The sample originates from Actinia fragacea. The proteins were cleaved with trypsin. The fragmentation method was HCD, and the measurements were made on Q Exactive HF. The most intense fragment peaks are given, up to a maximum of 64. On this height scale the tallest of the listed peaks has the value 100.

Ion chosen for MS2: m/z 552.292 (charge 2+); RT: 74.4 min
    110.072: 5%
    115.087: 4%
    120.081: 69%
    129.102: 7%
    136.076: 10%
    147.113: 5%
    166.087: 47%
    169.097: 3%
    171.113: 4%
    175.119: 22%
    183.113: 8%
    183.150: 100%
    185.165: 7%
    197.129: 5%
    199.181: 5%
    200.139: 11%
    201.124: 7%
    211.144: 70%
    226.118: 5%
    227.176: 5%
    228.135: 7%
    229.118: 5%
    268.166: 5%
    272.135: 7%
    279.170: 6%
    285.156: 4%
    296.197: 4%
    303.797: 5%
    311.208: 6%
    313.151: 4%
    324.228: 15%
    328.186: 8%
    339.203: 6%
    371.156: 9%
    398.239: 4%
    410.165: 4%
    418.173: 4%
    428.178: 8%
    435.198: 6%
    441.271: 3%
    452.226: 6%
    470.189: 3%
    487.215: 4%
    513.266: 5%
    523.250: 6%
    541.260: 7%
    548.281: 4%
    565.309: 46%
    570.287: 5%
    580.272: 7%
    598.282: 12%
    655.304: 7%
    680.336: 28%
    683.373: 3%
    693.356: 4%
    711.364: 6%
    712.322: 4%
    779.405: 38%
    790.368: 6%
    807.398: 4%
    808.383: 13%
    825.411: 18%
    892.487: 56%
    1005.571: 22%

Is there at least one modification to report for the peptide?
No, none to report.

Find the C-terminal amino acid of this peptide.
It is phenylalanine (F).

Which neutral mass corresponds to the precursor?
M = (m/z − 1.00728) × 2 = 1102.569 Da.

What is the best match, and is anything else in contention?
IGPASDGLNIF
Confidence in the match: confident

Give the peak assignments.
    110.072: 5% [unassigned]
    115.087: 4% [unassigned]
    120.081: 69% [immonium F]
    129.102: 7% [unassigned]
    136.076: 10% [unassigned]
    147.113: 5% [unassigned]
    166.087: 47% [y1]
    169.097: 3% [unassigned]
    171.113: 4% [b2]
    175.119: 22% [unassigned]
    183.113: 8% [unassigned]
    183.150: 100% [unassigned]
    185.165: 7% [unassigned]
    197.129: 5% [unassigned]
    199.181: 5% [unassigned]
    200.139: 11% [unassigned]
    201.124: 7% [unassigned]
    211.144: 70% [unassigned]
    226.118: 5% [GPA internal]
    227.176: 5% [unassigned]
    228.135: 7% [unassigned]
    229.118: 5% [unassigned]
    268.166: 5% [b3]
    272.135: 7% [unassigned]
    279.170: 6% [y2]
    285.156: 4% [GLN internal]
    296.197: 4% [unassigned]
    303.797: 5% [unassigned]
    311.208: 6% [a4]
    313.151: 4% [GPAS internal]
    324.228: 15% [unassigned]
    328.186: 8% [unassigned]
    339.203: 6% [b4]
    371.156: 9% [PASD internal]
    398.239: 4% [GLNI internal]
    410.165: 4% [unassigned]
    418.173: 4% [unassigned]
    428.178: 8% [PASDG internal]
    435.198: 6% [unassigned]
    441.271: 3% [unassigned]
    452.226: 6% [unassigned]
    470.189: 3% [unassigned]
    487.215: 4% [unassigned]
    513.266: 5% [a6]
    523.250: 6% [b6-H2O]
    541.260: 7% [b6]
    548.281: 4% [unassigned]
    565.309: 46% [unassigned]
    570.287: 5% [a7]
    580.272: 7% [b7-H2O]
    598.282: 12% [b7]
    655.304: 7% [unassigned]
    680.336: 28% [unassigned]
    683.373: 3% [a8]
    693.356: 4% [b8-H2O]
    711.364: 6% [b8]
    712.322: 4% [unassigned]
    779.405: 38% [unassigned]
    790.368: 6% [unassigned]
    807.398: 4% [b9-H2O]
    808.383: 13% [b9-NH3]
    825.411: 18% [b9]
    892.487: 56% [unassigned]
    1005.571: 22% [unassigned]

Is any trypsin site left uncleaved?
None present.

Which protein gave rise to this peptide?
Uncharacterized protein LOC116300941 (LOC116300941, A0A6P8IGE3, Actinia tenebrosa), residues 115 to 125.

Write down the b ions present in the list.
b2, b3, b4, b6, b7, b8 and b9.